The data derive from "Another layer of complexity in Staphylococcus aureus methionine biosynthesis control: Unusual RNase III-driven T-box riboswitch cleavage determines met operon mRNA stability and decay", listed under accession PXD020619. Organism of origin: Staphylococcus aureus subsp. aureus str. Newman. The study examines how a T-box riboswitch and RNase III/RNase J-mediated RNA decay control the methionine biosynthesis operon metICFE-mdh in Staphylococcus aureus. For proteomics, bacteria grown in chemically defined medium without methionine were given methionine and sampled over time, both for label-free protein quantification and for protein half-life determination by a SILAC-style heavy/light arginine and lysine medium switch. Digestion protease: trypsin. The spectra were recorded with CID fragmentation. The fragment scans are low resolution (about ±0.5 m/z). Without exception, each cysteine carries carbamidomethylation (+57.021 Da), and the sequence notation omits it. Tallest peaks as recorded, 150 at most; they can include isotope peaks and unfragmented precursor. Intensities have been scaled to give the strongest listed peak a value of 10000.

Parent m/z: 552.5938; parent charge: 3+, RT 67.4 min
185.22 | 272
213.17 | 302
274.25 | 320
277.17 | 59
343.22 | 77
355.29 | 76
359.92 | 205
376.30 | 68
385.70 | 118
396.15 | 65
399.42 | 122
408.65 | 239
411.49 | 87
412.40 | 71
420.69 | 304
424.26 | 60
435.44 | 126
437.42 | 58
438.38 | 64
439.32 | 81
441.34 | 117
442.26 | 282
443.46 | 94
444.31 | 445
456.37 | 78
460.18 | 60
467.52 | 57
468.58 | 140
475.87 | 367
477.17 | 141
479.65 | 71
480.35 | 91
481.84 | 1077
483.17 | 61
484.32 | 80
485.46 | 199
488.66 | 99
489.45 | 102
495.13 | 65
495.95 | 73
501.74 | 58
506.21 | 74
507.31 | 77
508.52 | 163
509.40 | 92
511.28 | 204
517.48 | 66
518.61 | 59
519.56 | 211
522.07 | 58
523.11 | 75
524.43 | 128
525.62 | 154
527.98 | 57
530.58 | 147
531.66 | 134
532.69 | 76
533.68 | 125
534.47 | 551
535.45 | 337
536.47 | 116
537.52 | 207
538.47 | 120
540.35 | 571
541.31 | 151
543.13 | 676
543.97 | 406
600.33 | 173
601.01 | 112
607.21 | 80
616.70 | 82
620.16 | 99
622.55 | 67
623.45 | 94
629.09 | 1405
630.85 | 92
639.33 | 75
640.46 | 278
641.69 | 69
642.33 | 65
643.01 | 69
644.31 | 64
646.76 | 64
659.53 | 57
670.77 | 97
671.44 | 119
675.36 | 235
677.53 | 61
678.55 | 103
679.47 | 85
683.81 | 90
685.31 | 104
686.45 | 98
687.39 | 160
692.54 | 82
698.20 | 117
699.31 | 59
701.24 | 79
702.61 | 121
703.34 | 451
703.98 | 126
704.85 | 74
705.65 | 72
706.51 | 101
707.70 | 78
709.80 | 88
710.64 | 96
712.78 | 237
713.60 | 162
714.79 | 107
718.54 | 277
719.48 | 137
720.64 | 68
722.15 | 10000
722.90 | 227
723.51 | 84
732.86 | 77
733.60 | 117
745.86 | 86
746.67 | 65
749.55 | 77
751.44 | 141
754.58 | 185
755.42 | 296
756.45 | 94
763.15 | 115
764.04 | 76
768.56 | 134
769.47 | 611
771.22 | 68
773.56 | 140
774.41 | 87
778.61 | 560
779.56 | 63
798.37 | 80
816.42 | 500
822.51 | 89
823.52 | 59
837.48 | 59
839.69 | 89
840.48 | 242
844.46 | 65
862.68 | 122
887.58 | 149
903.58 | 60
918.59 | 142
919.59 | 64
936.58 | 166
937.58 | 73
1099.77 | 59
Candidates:
1. QMQGEEIAEEDLQK(+8) (high, 85%)
Molecular formula: C61[13C]6H110N16[15N]2O28S
Error: -0.2 ppm
Explained intensity: 11%
Bonds covered: 5 of 13
Precursor neutral mass: 1654.760 Da
Explained peaks: 408.65 -> b7++, 420.69 -> y7++, 444.31 -> b8++, 511.28 -> y4, 640.46 -> y5, 675.36 -> a6, 703.34 -> b6, 755.42 -> y13-H2O++, 769.47 -> y6, 816.42 -> b7, 840.48 -> y7